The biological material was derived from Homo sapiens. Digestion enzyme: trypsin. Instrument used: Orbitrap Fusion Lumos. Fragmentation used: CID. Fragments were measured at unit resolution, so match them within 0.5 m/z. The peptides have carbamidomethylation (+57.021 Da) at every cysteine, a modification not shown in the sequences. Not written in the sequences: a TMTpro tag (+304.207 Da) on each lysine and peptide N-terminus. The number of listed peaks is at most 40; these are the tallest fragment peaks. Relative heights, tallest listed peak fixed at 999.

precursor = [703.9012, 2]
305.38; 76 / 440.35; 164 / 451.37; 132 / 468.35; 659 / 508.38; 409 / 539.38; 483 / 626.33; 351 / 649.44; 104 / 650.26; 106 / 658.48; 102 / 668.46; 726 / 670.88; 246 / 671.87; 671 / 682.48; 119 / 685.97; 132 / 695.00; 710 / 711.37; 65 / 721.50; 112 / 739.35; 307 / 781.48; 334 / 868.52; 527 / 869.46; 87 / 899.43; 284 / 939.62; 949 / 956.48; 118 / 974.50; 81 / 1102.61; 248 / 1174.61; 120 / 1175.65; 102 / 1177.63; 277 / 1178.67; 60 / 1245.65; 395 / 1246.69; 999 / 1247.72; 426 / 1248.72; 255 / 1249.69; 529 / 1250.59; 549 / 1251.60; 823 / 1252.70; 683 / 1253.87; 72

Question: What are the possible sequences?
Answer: YASLCGK [0.99]

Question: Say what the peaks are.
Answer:
m/z 440.35: a1
m/z 451.37: y1
m/z 468.35: b1
m/z 508.38: y2
m/z 539.38: b2
m/z 626.33: b3
m/z 668.46: y3
m/z 695.00: prec-H2O 2+
m/z 711.37: a4
m/z 721.50: b4-H2O
m/z 739.35: b4
m/z 781.48: y4
m/z 868.52: y5
m/z 869.46: y5 13C
m/z 899.43: b5
m/z 939.62: y6
m/z 956.48: b6